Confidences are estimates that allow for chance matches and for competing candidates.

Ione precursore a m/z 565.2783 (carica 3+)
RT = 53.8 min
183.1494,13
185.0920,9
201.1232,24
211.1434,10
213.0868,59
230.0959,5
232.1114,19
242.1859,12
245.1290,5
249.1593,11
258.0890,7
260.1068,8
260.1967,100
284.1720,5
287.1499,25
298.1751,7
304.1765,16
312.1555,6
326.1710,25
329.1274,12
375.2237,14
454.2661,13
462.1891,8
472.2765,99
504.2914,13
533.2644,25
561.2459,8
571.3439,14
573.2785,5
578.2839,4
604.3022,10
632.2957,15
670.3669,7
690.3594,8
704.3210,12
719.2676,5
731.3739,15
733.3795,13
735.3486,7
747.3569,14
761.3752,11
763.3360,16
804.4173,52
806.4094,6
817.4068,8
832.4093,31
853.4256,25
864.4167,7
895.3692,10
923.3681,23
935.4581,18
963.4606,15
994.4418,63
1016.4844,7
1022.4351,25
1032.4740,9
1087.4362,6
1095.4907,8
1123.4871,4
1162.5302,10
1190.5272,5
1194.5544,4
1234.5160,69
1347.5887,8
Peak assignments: 201.1232: b2, 242.1859: y2-H2O, 260.1967: y2, 312.1555: internal VPD, 326.1710: internal PDL, 329.1274: internal PC[Carbamidomethyl]A, 375.2237: y3, 454.2661: y4-H2O, 472.2765: y4, 504.2914: b4, 571.3439: y5, 719.2676: internal PC[Carbamidomethyl]AMC[Carbamidomethyl]V, 731.3739: y6, 733.3795: a6, 747.3569: y12 2+, 761.3752: b6, 804.4173: a7, 832.4093: b7, 935.4581: a8, 963.4606: b8, 1095.4907: a9, 1123.4871: b9, 1190.5272: y10
Leading candidate: SLFRPC[Carbamidomethyl]AMC[Carbamidomethyl]VPDLK (confidence 99%)
Molecular formula: C73H120N20O20S3
Precursor error: -1.1 ppm
Matched intensity: 47%
Bond coverage: 9 of 13
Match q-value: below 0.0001
Source protein: Dynein heavy chain (LMXM_13_1650, E9API9)
Protein's organism: Leishmania mexicana

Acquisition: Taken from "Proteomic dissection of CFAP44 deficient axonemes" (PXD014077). Sample origin: Leishmania mexicana MHOM/GT/2001/U1103. Recorded for this sample: strain: MHOM/GT/2001/U1103 Cas9 T7; material: flagellar skeletons (axonemes) of promastigotes; genotype: parental (Cas9 T7); extract: detergent- and salt-insoluble flagellar skeleton fraction. Protein cleavage by trypsin. Run on Q Exactive, fragmented with HCD.